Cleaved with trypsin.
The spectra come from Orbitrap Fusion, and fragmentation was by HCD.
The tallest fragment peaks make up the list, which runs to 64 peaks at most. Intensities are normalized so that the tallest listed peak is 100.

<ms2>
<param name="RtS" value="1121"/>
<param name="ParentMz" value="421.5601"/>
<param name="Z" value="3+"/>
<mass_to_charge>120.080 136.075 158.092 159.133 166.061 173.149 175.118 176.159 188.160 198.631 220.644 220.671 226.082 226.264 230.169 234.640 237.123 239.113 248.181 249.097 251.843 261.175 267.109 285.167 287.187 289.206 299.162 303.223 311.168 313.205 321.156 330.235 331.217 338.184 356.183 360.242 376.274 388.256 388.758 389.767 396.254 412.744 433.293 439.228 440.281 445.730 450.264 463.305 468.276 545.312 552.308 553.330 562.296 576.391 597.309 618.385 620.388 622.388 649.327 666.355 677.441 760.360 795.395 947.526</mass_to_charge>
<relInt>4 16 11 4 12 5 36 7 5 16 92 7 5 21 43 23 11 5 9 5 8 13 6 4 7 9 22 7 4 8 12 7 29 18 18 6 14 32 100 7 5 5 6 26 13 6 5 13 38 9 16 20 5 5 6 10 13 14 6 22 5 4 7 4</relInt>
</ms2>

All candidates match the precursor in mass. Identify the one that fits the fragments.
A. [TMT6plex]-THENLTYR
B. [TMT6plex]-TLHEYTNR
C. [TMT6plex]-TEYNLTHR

[TMT6plex]-THENLTYR (A).

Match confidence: near certain, 99%
Identified fragments:
- 136.08: imm. Y
- 158.09: y1-NH3
- 175.12: y1
- 230.17: tag ion
- 234.64: b2²⁺
- 299.16: b3²⁺
- 303.22: a1
- 321.16: y2-NH3
- 331.22: b1
- 338.18: y2
- 356.18: b4²⁺
- 439.23: y3
- 440.28: a2
- 450.26: b2-H2O
- 468.28: b2
- 552.31: y4
- 597.31: b3
- 649.33: y5-NH3
- 666.36: y5
- 795.40: y6